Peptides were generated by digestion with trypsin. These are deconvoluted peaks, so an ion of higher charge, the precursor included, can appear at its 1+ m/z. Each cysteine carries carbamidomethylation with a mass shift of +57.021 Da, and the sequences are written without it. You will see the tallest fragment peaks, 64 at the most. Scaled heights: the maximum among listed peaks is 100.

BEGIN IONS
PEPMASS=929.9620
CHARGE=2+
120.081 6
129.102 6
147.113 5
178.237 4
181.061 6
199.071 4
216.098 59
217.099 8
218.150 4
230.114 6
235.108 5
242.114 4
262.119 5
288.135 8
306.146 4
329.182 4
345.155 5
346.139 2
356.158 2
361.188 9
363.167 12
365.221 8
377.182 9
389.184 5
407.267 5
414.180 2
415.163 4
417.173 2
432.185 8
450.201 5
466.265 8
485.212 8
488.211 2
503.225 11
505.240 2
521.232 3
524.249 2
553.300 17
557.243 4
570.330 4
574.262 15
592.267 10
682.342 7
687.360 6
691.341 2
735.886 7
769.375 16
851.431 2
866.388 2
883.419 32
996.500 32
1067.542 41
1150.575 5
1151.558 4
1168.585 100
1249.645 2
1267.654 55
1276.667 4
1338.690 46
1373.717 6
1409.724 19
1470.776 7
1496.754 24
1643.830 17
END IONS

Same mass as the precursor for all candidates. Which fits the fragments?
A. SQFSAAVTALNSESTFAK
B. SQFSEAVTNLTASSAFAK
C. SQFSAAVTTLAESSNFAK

Best fit: A

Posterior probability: 99%
Interpreted peaks:
- imm F, 120.081
- y1-H2O, 129.102
- y1, 147.113
- b2-NH3, 199.071
- b2, 216.098
- int. FS-H2O, 217.099
- y2, 218.150
- int. SAA, 230.114
- int. FS, 235.108
- int. FSA-H2O, 288.135
- int. FSA, 306.146
- int. SAAV, 329.182
- b3-H2O, 345.155
- b3-NH3, 346.139
- b3, 363.167
- y3, 365.221
- int. FSAA, 377.182
- b4-H2O, 432.185
- b4, 450.201
- y4, 466.265
- b5-H2O, 503.225
- b5, 521.232
- y5, 553.300
- b6-H2O, 574.262
- b6, 592.267
- y6, 682.342
- b7, 691.341
- y7, 769.375
- y8-NH3, 866.388
- y8, 883.419
- y9, 996.500
- y10, 1067.542
- y11-H2O, 1150.575
- y11-NH3, 1151.558
- y11, 1168.585
- y12-H2O, 1249.645
- y12, 1267.654
- y13, 1338.690
- y14, 1409.724
- y15, 1496.754
- y16, 1643.830